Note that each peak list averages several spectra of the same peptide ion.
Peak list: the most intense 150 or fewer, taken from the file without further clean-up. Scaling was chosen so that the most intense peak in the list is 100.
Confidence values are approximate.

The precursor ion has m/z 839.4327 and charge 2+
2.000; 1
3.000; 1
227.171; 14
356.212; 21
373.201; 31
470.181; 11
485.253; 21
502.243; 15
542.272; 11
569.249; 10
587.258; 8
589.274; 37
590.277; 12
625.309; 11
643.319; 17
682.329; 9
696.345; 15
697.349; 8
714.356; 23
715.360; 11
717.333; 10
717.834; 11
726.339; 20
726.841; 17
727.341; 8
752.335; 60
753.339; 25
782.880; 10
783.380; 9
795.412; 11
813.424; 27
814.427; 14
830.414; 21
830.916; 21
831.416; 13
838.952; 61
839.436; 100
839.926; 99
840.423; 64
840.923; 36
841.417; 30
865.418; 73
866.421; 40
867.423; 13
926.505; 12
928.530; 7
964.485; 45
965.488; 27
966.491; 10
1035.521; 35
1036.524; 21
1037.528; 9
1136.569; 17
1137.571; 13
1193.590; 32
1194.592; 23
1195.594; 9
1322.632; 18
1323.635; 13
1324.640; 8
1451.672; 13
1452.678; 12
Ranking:
  LLEEGTAVLYSEPEK	99%
Modifications: none
Chemical formula: C75H120N16O27
Theoretical neutral mass: 1676.8509 Da
Share of listed intensity explained: 69%
Backbone bonds with an ion: 12 of 14
Order not shown by the fragments: P13-K15
Ion assignments:
b2 227.171
b3 356.212
y3 373.201
b4 485.253
y4 502.243
b5 542.272
y5 589.274
y5+i 590.277
b6-H2O 625.309
b6 643.319
b7-H2O 696.345
b7-H2O+i 697.349
b7 714.356
b7+i 715.360
y13-H2O^2 717.333
y13-H2O^2+i 717.834
y13^2 726.339
y13^2+i 726.841
y13^2+2i 727.341
y6 752.335
y6+i 753.339
y14^2 782.880
y14^2+i 783.380
b8-H2O 795.412
b8 813.424
b8+i 814.427
prec-H2O^2 830.414
prec-H2O^2+i 830.916
prec-H2O^2+2i 831.416
y7 865.418
y7+i 866.421
y7+2i 867.423
b9 926.505
y8 964.485
y8+i 965.488
y8+2i 966.491
y9 1035.521
y9+i 1036.524
y9+2i 1037.528
y10 1136.569
y10+i 1137.571
y11 1193.590
y11+i 1194.592
y11+2i 1195.594
y12 1322.632
y12+i 1323.635
y12+2i 1324.640
y13 1451.672
y13+i 1452.678

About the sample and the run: The sample was prepared from Zea mays. Spectra were acquired by CID fragmentation.